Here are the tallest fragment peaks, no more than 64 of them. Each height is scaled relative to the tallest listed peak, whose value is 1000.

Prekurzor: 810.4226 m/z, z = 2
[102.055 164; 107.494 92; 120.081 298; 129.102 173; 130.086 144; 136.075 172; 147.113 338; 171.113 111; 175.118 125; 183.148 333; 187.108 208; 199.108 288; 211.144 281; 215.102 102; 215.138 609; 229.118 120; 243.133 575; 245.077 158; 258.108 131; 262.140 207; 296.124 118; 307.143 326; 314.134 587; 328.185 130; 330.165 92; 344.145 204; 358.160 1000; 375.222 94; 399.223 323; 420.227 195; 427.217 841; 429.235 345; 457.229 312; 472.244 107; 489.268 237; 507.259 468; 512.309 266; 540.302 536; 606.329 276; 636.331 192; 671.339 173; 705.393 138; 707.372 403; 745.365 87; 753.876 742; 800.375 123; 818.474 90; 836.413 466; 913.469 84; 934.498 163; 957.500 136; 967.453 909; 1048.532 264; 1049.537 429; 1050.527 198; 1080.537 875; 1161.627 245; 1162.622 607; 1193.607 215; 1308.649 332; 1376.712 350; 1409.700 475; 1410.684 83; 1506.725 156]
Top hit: IPTDILMEAFNLDK
Confidence: confident
Modified residues: none; Formula: C73H118N16O23S; Mass error: +1.9 ppm; Matched intensity: 55%; Backbone bonds with an ion: 13 of 13; From protein: Germin-like protein (AXG93_2175s1920, A0A176W6C2); Location: 177-190; Protein's organism: Marchantia polymorpha
Peak identities:
[102.055 164 [Imm-E]; 107.494 92 [?]; 120.081 298 [Imm-F]; 129.102 173 [y1-H2O]; 130.086 144 [y1-NH3]; 136.075 172 [?]; 147.113 338 [y1]; 171.113 111 [PT-CO internal]; 175.118 125 [?]; 183.148 333 [a2]; 187.108 208 [?]; 199.108 288 [PT internal]; 211.144 281 [b2]; 215.102 102 [?]; 215.138 609 [?]; 229.118 120 [DI internal]; 243.133 575 [?]; 245.077 158 [?]; 258.108 131 [?]; 262.140 207 [y2]; 296.124 118 [PTD-H2O internal]; 307.143 326 [?]; 314.134 587 [PTD internal]; 328.185 130 [?]; 330.165 92 [TDI internal]; 344.145 204 [?]; 358.160 1000 [?]; 375.222 94 [y3]; 399.223 323 [a4]; 420.227 195 [?]; 427.217 841 [b4]; 429.235 345 [?]; 457.229 312 [?]; 472.244 107 [y4-NH3]; 489.268 237 [y4]; 507.259 468 [?]; 512.309 266 [a5]; 540.302 536 [b5]; 606.329 276 [?]; 636.331 192 [y5]; 671.339 173 [PTDILM internal]; 705.393 138 [?]; 707.372 403 [y6]; 745.365 87 [y13-NH3(2+)]; 753.876 742 [y13(2+)]; 800.375 123 [?]; 818.474 90 [?]; 836.413 466 [y7]; 913.469 84 [b8]; 934.498 163 [?]; 957.500 136 [?]; 967.453 909 [y8]; 1048.532 264 [?]; 1049.537 429 [?]; 1050.527 198 [?]; 1080.537 875 [y9]; 1161.627 245 [?]; 1162.622 607 [?]; 1193.607 215 [?]; 1308.649 332 [y11]; 1376.712 350 [?]; 1409.700 475 [y12]; 1410.684 83 [?]; 1506.725 156 [?]]

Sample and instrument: Derived from Marchantia polymorpha. Conditions of this sample: run type: fraction series; material: thallus with rhizoids; pooled conditions: Tak-1, Tak-2, Mpfer-1, Mpmri-1; extract: strong cation exchange fractionation; fraction: SCX fraction 6. Digestion protease: trypsin. Acquired on Q Exactive Plus with HCD.